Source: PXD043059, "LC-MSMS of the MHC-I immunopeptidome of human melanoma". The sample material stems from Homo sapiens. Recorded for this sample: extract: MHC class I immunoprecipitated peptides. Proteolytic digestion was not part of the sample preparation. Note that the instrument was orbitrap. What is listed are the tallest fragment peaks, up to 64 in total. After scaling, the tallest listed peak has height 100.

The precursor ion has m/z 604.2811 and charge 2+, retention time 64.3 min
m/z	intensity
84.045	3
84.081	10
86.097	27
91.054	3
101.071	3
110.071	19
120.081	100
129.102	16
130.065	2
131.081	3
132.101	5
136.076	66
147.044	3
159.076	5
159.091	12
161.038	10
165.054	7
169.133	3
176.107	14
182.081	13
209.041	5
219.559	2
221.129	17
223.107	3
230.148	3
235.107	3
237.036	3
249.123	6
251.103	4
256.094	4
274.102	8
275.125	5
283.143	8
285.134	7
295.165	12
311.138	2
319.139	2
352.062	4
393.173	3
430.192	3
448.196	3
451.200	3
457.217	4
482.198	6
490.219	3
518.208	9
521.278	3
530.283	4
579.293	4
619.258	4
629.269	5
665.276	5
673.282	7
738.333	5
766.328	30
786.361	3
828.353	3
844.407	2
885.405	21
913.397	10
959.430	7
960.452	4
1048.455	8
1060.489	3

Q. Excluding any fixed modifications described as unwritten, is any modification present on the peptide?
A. None.

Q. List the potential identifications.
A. FTDQHHFYL
P(correct): 0.99
Next best: n/a

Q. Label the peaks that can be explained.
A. 132.101 [y1]; 295.165 [y2]; 579.293 [y4]; 844.407 [y6]; 959.430 [y7]; 1060.489 [y8]; 249.123 [b2]; 629.269 [b5]; 766.328 [b6]; 913.397 [b7]; 448.196 [b7-H2O^2]; 221.129 [a2]; 738.333 [a6]; 885.405 [a7]; 275.125 [internal-HH]; 283.143 [internal-FY-CO]; 285.134 [internal-HF]; 311.138 [internal-FY]; 482.198 [internal-TDQH]; 518.208 [internal-DQHH]; 84.045 [imm Q-NH3]; 86.097 [imm L/I]; 101.071 [imm Q]; 110.071 [imm H]; 120.081 [imm F]; 136.076 [imm Y]

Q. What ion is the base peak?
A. The peak at m/z 120.081 is the ion imm F, which here means the immonium ion of phenylalanine.

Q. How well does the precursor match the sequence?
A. We calculate m/z 604.2802, so the error is +1.5 ppm.

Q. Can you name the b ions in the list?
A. b2, b5, b6 and b7.

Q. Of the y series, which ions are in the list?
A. y1, y2, y4, y6, y7 and y8.